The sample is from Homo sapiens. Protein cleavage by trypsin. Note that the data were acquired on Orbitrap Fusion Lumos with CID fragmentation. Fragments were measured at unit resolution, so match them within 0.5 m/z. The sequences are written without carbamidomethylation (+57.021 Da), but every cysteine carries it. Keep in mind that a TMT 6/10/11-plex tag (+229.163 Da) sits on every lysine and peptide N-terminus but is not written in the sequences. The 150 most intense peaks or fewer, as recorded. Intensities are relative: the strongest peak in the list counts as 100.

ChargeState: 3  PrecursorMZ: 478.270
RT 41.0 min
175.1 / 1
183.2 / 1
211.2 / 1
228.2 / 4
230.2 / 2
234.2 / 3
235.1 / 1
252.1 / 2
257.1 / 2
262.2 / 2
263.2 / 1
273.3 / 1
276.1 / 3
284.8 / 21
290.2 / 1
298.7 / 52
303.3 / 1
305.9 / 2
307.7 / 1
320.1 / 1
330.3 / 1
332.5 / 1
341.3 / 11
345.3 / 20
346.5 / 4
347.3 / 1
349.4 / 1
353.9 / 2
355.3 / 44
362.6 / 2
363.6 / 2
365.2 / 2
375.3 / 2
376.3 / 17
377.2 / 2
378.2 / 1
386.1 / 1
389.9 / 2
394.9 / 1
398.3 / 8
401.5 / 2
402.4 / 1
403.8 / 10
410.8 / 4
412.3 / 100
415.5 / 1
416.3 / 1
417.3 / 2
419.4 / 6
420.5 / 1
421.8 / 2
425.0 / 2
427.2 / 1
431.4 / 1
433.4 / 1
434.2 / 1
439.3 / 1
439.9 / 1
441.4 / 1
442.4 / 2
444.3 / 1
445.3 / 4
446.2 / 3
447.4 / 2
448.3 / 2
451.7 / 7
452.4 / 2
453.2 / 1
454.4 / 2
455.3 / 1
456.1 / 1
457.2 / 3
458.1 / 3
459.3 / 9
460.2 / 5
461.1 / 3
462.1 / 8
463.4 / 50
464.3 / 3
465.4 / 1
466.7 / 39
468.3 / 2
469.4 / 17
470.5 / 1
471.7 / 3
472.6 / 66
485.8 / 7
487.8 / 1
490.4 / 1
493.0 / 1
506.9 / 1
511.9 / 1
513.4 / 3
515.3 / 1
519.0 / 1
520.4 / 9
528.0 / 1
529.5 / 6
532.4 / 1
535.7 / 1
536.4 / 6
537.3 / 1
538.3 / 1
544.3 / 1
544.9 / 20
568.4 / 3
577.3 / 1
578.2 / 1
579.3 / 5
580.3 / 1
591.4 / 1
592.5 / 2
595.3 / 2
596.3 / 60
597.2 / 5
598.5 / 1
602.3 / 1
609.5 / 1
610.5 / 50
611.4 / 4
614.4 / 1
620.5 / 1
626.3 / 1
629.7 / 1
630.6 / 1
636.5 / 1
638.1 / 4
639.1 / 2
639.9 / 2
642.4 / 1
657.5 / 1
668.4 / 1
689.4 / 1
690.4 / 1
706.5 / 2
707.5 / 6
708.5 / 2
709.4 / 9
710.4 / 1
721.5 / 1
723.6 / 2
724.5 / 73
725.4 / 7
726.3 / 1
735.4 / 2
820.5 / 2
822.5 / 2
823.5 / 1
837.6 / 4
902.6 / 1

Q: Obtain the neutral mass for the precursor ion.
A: Neutral mass: 1431.788 Da; formula: (m/z − 1.00728) × 3.

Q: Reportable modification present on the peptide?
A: No reportable modification.

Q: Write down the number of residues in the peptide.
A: Residue count: 8.

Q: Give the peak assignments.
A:
m/z 298.7: b3++
m/z 345.3: b1
m/z 355.3: b4++
m/z 376.3: y1
m/z 377.2: y1 isotope
m/z 412.3: b5++
m/z 419.4: y5++
m/z 445.3: y2-H2O
m/z 459.3: b2
m/z 463.4: y2
m/z 464.3: y2 isotope
m/z 472.6: precursor-H2O+++
m/z 485.8: b6++
m/z 520.4: b7-H2O++
m/z 529.5: b7++
m/z 544.9: y7++
m/z 568.4: a3
m/z 579.3: b3-NH3
m/z 580.3: b3-NH3 isotope
m/z 596.3: b3
m/z 597.2: b3 isotope
m/z 610.5: y3
m/z 611.4: y3 isotope
m/z 707.5: y4-NH3
m/z 708.5: y4-NH3 isotope
m/z 709.4: b4
m/z 710.4: b4 isotope
m/z 724.5: y4
m/z 725.4: y4 isotope
m/z 837.6: y5

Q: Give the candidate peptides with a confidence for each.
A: {"DNHLNFSK": 0.99}

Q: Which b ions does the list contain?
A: b1, b2, b3, b4, b5, b6 and b7.

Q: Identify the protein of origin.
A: Intersectin-2 (ITSN2, Q9NZM3), residues 914 to 921.